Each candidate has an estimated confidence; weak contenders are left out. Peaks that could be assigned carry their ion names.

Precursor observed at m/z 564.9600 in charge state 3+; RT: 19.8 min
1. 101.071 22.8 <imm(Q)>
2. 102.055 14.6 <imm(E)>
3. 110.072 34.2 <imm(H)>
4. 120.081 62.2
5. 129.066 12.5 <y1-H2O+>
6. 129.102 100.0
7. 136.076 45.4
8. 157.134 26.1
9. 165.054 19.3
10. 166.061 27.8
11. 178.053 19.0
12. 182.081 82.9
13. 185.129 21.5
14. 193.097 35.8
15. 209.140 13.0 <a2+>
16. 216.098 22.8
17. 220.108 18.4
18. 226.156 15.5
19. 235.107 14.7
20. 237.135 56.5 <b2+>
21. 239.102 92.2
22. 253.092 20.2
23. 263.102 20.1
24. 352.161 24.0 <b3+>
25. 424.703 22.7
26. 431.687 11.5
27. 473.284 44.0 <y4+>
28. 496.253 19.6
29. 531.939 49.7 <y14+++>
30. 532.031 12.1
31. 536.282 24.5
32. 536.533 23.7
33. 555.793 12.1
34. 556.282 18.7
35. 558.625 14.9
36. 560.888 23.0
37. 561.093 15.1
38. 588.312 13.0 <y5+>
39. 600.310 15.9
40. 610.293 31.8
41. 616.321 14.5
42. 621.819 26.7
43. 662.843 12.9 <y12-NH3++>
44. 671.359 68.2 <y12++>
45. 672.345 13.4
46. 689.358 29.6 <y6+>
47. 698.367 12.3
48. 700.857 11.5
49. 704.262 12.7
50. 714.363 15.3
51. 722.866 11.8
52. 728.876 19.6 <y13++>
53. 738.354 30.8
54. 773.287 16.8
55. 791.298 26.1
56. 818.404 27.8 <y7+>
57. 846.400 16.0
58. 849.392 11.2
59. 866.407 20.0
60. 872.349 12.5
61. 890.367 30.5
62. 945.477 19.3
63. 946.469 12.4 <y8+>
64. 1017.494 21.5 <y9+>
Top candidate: VHDPKVAQETDVRAQ (0.99)
PTMs: none
Theoretical neutral mass: 1691.8591 Da
Precursor error: -0.5 ppm
Cleavages seen: 9 of 14
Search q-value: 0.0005
Protein match: DNA repair protein RAD50 (RAD50, Q92878)
Organism: Homo sapiens
Specificity: one end was not made by the enzyme

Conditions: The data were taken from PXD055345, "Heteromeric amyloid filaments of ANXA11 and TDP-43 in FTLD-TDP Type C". The biological source of the sample is Homo sapiens. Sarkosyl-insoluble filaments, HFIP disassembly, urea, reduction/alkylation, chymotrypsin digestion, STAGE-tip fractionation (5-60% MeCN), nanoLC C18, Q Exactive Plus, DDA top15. Experimental condition: material: prefrontal cortex, sarkosyl-insoluble filament extract; clinical group: FTLD-TDP type C; extract: sarkosyl-insoluble, chymotrypsin digest; fraction: 1. Digestion protease: chymotrypsin. Instrument used: Q Exactive Plus. Fragmentation used: HCD.